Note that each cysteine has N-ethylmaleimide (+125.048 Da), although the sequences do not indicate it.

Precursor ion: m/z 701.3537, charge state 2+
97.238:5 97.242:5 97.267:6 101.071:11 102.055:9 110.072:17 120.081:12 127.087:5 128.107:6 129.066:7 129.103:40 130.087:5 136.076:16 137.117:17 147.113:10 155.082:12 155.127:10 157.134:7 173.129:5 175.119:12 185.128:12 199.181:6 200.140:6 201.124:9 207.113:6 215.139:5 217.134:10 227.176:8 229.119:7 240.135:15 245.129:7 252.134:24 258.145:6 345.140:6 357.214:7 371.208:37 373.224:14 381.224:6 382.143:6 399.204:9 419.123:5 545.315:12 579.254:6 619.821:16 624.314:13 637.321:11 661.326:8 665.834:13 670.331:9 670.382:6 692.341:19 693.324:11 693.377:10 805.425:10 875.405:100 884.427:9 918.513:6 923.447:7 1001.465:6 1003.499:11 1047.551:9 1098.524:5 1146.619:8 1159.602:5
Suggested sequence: unknown
Neutral mass: 1400.693 Da

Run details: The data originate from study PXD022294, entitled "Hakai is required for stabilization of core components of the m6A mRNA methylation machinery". Species: Drosophila melanogaster. Sample conditions: strain: S2R+; material: cells; silac mix: Hakai knockdown (heavy) vs lacZ control knockdown (light), forward. Proteolysis was carried out with trypsin. Note that the data were acquired on Q Exactive Plus with HCD fragmentation.